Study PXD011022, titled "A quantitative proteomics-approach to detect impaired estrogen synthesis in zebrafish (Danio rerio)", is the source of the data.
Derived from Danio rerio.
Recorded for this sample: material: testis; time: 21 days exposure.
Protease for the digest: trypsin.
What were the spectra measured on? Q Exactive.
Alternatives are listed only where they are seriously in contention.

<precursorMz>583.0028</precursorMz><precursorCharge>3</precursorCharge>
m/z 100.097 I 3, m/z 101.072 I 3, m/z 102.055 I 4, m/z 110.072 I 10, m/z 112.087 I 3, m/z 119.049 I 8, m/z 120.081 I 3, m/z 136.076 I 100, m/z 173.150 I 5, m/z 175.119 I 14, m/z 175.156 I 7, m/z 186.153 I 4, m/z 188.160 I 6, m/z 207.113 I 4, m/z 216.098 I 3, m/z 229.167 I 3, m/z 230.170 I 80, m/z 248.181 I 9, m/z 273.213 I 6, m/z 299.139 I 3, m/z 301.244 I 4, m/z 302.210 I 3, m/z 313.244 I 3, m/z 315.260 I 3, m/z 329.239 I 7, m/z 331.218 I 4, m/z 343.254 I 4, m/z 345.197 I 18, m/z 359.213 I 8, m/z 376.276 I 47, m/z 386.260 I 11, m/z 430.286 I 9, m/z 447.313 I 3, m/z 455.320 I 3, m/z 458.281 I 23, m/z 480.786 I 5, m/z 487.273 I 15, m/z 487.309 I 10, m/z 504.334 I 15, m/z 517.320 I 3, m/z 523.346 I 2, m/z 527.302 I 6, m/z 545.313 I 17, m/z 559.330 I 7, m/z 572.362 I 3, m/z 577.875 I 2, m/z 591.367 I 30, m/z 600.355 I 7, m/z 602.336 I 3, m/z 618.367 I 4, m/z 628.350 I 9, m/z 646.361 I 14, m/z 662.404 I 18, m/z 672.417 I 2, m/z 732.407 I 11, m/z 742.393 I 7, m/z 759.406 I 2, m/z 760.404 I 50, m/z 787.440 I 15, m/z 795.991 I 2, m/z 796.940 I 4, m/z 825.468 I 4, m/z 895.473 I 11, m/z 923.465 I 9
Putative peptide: (+229.16)-VETIDVEEAK(+229.16)R 90%
PTMs: a TMT 6/10/11-plex tag on the N-terminus and a TMT 6/10/11-plex tag on K10
Formula: C70[13C]8H133N17[15N]2O25
Theoretical neutral mass: 1745.9929 Da
Precursor error: -3.6 ppm
Intensity explained: 25%
Backbone bonds with an ion: 7 of 10
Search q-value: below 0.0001
Observed mass: 1745.987 Da
Order not fixed by the main ion series: V6-E8, A9-K10
Fragment matches:
m/z 100.097 I 3 ?, m/z 101.072 I 3 ?, m/z 102.055 I 4 E immonium, m/z 110.072 I 10 ?, m/z 112.087 I 3 R-NH3 immonium, m/z 119.049 I 8 ?, m/z 120.081 I 3 ?, m/z 136.076 I 100 ?, m/z 173.150 I 5 ?, m/z 175.119 I 14 y1, m/z 175.156 I 7 ?, m/z 186.153 I 4 ?, m/z 188.160 I 6 ?, m/z 207.113 I 4 ?, m/z 216.098 I 3 ?, m/z 229.167 I 3 ?, m/z 230.170 I 80 intact tag, m/z 248.181 I 9 ?, m/z 273.213 I 6 ?, m/z 299.139 I 3 ?, m/z 301.244 I 4 a1, m/z 302.210 I 3 y3 2+, m/z 313.244 I 3 ?, m/z 315.260 I 3 ?, m/z 329.239 I 7 b1, m/z 331.218 I 4 ?, m/z 343.254 I 4 ?, m/z 345.197 I 18 ?, m/z 359.213 I 8 ?, m/z 376.276 I 47 ?, m/z 386.260 I 11 ?, m/z 430.286 I 9 a2, m/z 447.313 I 3 ?, m/z 455.320 I 3 ?, m/z 458.281 I 23 b2, m/z 480.786 I 5 y6 2+, m/z 487.273 I 15 ?, m/z 487.309 I 10 ?, m/z 504.334 I 15 ?, m/z 517.320 I 3 ?, m/z 523.346 I 2 ?, m/z 527.302 I 6 ?, m/z 545.313 I 17 ?, m/z 559.330 I 7 b3, m/z 572.362 I 3 ?, m/z 577.875 I 2 ?, m/z 591.367 I 30 ?, m/z 600.355 I 7 ?, m/z 602.336 I 3 ?, m/z 618.367 I 4 ?, m/z 628.350 I 9 ?, m/z 646.361 I 14 ?, m/z 662.404 I 18 ?, m/z 672.417 I 2 b4, m/z 732.407 I 11 ?, m/z 742.393 I 7 ?, m/z 759.406 I 2 ?, m/z 760.404 I 50 ?, m/z 787.440 I 15 b5, m/z 795.991 I 2 ?, m/z 796.940 I 4 ?, m/z 825.468 I 4 ?, m/z 895.473 I 11 ?, m/z 923.465 I 9 ?